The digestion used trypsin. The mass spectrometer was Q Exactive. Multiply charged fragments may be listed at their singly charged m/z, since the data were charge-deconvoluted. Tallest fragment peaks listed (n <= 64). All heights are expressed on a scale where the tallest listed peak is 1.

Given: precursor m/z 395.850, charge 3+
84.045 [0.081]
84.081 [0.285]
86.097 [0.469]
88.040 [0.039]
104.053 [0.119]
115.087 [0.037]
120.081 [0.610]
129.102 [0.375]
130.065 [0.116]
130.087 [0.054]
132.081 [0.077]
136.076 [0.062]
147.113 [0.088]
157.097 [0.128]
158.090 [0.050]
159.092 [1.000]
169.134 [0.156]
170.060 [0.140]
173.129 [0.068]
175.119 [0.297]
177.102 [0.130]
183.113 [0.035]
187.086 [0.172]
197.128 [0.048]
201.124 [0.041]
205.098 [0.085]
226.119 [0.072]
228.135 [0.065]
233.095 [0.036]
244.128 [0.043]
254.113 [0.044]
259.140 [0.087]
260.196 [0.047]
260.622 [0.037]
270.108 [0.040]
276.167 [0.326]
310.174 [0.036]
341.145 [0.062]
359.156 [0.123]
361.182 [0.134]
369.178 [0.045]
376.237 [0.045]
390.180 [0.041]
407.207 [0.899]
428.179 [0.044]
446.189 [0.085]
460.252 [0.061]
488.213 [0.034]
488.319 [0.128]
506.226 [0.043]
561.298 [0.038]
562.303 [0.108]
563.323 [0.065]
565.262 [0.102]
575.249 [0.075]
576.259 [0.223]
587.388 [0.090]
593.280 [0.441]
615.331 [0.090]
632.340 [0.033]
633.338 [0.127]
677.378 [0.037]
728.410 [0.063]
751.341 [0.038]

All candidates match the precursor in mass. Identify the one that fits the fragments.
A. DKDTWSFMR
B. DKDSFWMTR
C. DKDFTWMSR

Option B.

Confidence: very high, 99%
Fragment assignments: 84.081 (immonium K-17), 88.040 (a1), 104.053 (immonium M), 120.081 (immonium F), 158.090 (y1-17), 159.092 (immonium W), 175.119 (y1), 226.119 (b2-18), 233.095 (int MT), 244.128 (b2), 259.140 (y2-17), 276.167 (y2), 341.145 (b3-18), 359.156 (b3), 407.207 (y3), 428.179 (b4-18), 446.189 (b4), 575.249 (b5-18), 576.259 (y4-17), 593.280 (y4)